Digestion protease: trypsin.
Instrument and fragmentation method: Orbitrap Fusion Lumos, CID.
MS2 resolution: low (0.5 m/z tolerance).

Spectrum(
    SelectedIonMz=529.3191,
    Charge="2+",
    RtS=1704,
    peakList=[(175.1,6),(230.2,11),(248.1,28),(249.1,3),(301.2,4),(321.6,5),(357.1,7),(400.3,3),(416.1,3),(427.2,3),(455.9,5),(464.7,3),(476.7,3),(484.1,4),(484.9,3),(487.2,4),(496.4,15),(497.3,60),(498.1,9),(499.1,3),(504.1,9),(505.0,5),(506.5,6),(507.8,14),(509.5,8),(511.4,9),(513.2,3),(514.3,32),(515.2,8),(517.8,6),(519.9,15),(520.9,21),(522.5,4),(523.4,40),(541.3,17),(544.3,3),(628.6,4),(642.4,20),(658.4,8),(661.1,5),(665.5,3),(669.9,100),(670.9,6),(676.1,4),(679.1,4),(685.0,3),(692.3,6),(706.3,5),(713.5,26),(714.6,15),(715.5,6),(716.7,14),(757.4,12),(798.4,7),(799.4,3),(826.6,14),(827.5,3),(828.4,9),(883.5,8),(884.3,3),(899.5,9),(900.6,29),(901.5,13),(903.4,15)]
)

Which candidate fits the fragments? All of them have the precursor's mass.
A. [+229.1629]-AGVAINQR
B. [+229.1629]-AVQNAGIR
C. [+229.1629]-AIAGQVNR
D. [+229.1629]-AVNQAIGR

The answer is D.

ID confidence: 0.99
Marked peaks: [(175.1, "y1"), (544.3, "y5"), (658.4, "y6"), (757.4, "y7"), (301.2, "b1"), (400.3, "b2"), (514.3, "b3"), (642.4, "b4"), (713.5, "b5"), (826.6, "b6"), (883.5, "b7"), (496.4, "b3-H2O"), (497.3, "b3-NH3"), (515.2, "b3 isotope"), (714.6, "b5 isotope"), (827.5, "b6 isotope"), (884.3, "b7 isotope")]